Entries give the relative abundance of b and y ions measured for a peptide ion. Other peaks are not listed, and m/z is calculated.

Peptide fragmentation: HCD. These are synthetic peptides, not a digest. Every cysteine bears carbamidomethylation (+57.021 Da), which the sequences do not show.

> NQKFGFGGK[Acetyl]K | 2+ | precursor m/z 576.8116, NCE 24
MZ=1006.51|INT=100 <b9>
MZ=910.51|INT=760 <y8>
MZ=782.42|INT=1000 <y7>
MZ=722.36|INT=60 <b6>
MZ=635.35|INT=460 <y6>
MZ=578.33|INT=80 <y5>
MZ=575.29|INT=10 <b5>
MZ=519.79|INT=180 <y9^2+>
MZ=518.27|INT=200 <b4>
MZ=455.76|INT=300 <y8^2+>
MZ=431.26|INT=130 <y4>
MZ=374.24|INT=20 <y3>
MZ=371.20|INT=130 <b3>
MZ=317.22|INT=20 <y2>
MZ=243.11|INT=600 <b2>
MZ=147.11|INT=120 <y1>

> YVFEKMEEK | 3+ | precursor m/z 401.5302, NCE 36
MZ=940.44|INT=80 <y7>
MZ=793.38|INT=440 <y6>
MZ=664.33|INT=580 <y5>
MZ=536.24|INT=1000 <y4>
MZ=470.73|INT=80 <y7^2+>
MZ=405.20|INT=320 <y3>
MZ=276.16|INT=450 <y2>
MZ=263.14|INT=60 <b2>
MZ=147.11|INT=850 <y1>

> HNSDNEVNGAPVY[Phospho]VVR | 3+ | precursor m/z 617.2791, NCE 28
MZ=1135.48|INT=10 <b11>
MZ=1054.51|INT=120 <y9>
MZ=1038.42|INT=130 <b10>
MZ=967.39|INT=110 <b9>
MZ=940.47|INT=80 <y8>
MZ=910.36|INT=10 <b8>
MZ=883.44|INT=20 <y7>
MZ=812.41|INT=1000 <y6>
MZ=796.32|INT=170 <b7>
MZ=715.35|INT=100 <y5>
MZ=697.25|INT=370 <b6>
MZ=616.29|INT=110 <y4>
MZ=568.21|INT=70 <b5>
MZ=484.20|INT=330 <b9^2+>
MZ=455.69|INT=40 <b8^2+>
MZ=442.23|INT=10 <y7^2+>
MZ=406.71|INT=800 <y6^2+>
MZ=398.66|INT=80 <b7^2+>
MZ=349.13|INT=40 <b6^2+>
MZ=252.11|INT=40 <b2>
MZ=175.12|INT=40 <y1>

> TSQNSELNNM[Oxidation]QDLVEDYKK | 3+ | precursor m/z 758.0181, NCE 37
MZ=1512.70|INT=30 <y12>
MZ=1398.66|INT=50 <y11>
MZ=1284.61|INT=120 <y10>
MZ=1137.58|INT=230 <y9>
MZ=1009.52|INT=470 <y8>
MZ=988.43|INT=40 <b9>
MZ=921.43|INT=40 <y15^2+>
MZ=894.49|INT=560 <y7>
MZ=874.39|INT=70 <b8>
MZ=813.40|INT=40 <y13^2+>
MZ=781.41|INT=860 <y6>
MZ=760.35|INT=30 <b7>
MZ=756.85|INT=40 <y12^2+>
MZ=699.83|INT=60 <y11^2+>
MZ=682.34|INT=1000 <y5>
MZ=647.26|INT=80 <b6>
MZ=642.81|INT=60 <y10^2+>
MZ=553.30|INT=660 <y4>
MZ=518.22|INT=140 <b5>
MZ=438.27|INT=860 <y3>
MZ=431.19|INT=130 <b4>
MZ=317.15|INT=80 <b3>
MZ=275.21|INT=640 <y2>
MZ=189.09|INT=600 <b2>
MZ=147.11|INT=430 <y1>

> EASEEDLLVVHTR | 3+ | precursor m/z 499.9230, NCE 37
MZ=1081.60|INT=50 <y9>
MZ=952.56|INT=90 <y8>
MZ=837.53|INT=100 <y7>
MZ=724.45|INT=450 <y6>
MZ=661.23|INT=10 <b6>
MZ=611.36|INT=900 <y5>
MZ=541.30|INT=30 <y9^2+>
MZ=512.29|INT=1000 <y4>
MZ=476.78|INT=40 <y8^2+>
MZ=419.27|INT=50 <y7^2+>
MZ=413.23|INT=600 <y3>
MZ=362.73|INT=120 <y6^2+>
MZ=306.18|INT=110 <y5^2+>
MZ=288.12|INT=10 <b3>
MZ=276.17|INT=210 <y2>
MZ=256.65|INT=110 <y4^2+>
MZ=207.12|INT=120 <y3^2+>
MZ=201.09|INT=90 <b2>
MZ=175.12|INT=170 <y1>

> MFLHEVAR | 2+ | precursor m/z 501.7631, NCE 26
MZ=871.48|INT=230 <y7>
MZ=828.41|INT=40 <b7>
MZ=757.37|INT=40 <b6>
MZ=724.41|INT=750 <y6>
MZ=658.30|INT=70 <b5>
MZ=611.33|INT=1000 <y5>
MZ=529.26|INT=120 <b4>
MZ=474.27|INT=530 <y4>
MZ=436.24|INT=550 <y7^2+>
MZ=392.20|INT=100 <b3>
MZ=362.71|INT=930 <y6^2+>
MZ=345.22|INT=150 <y3>
MZ=306.17|INT=770 <y5^2+>
MZ=279.12|INT=700 <b2>
MZ=246.16|INT=60 <y2>
MZ=175.12|INT=90 <y1>

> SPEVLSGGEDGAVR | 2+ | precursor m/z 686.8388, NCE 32
MZ=1188.59|INT=120 <y12>
MZ=1059.54|INT=200 <y11>
MZ=960.47|INT=800 <y10>
MZ=847.39|INT=1000 <y9>
MZ=760.36|INT=480 <y8>
MZ=703.34|INT=140 <y7>
MZ=646.32|INT=40 <y6>
MZ=643.32|INT=40 <y13^2+>
MZ=613.32|INT=10 <b6>
MZ=526.29|INT=100 <b5>
MZ=517.27|INT=90 <y5>
MZ=413.20|INT=400 <b4>
MZ=402.25|INT=400 <y4>
MZ=314.13|INT=970 <b3>
MZ=274.19|INT=20 <y2>
MZ=185.09|INT=330 <b2>
MZ=175.12|INT=180 <y1>

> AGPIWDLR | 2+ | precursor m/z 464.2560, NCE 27
MZ=856.47|INT=40 <y7>
MZ=799.45|INT=120 <y6>
MZ=702.39|INT=270 <y5>
MZ=589.31|INT=900 <y4>
MZ=525.28|INT=20 <b5>
MZ=428.74|INT=160 <y7^2+>
MZ=403.23|INT=150 <y3>
MZ=400.23|INT=1000 <y6^2+>
MZ=351.70|INT=20 <y5^2+>
MZ=339.20|INT=40 <b4>
MZ=288.20|INT=480 <y2>
MZ=226.12|INT=130 <b3>
MZ=175.12|INT=30 <y1>
MZ=129.07|INT=50 <b2>

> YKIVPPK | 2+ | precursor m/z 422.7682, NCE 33
MZ=681.47|INT=40 <y6>
MZ=601.37|INT=30 <b5>
MZ=553.37|INT=70 <y5>
MZ=504.32|INT=60 <b4>
MZ=440.29|INT=100 <y4>
MZ=405.25|INT=70 <b3>
MZ=341.22|INT=1000 <y3>
MZ=292.17|INT=100 <b2>
MZ=244.17|INT=210 <y2>
MZ=147.11|INT=110 <y1>

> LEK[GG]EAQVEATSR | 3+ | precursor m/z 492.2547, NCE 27
MZ=1041.52|INT=30 <b8>
MZ=912.48|INT=80 <b7>
MZ=861.44|INT=30 <y8>
MZ=813.41|INT=390 <b6>
MZ=790.41|INT=60 <y7>
MZ=685.35|INT=110 <b5>
MZ=662.35|INT=470 <y6>
MZ=616.82|INT=170 <y10^2+>
MZ=614.31|INT=50 <b4>
MZ=563.28|INT=1000 <y5>
MZ=485.27|INT=50 <b3>
MZ=456.74|INT=60 <b7^2+>
MZ=434.24|INT=710 <y4>
MZ=407.21|INT=160 <b6^2+>
MZ=363.20|INT=220 <y3>
MZ=343.18|INT=90 <b5^2+>
MZ=331.68|INT=90 <y6^2+>
MZ=282.14|INT=20 <y5^2+>
MZ=262.15|INT=80 <y2>
MZ=243.13|INT=120 <b2>
MZ=175.12|INT=50 <y1>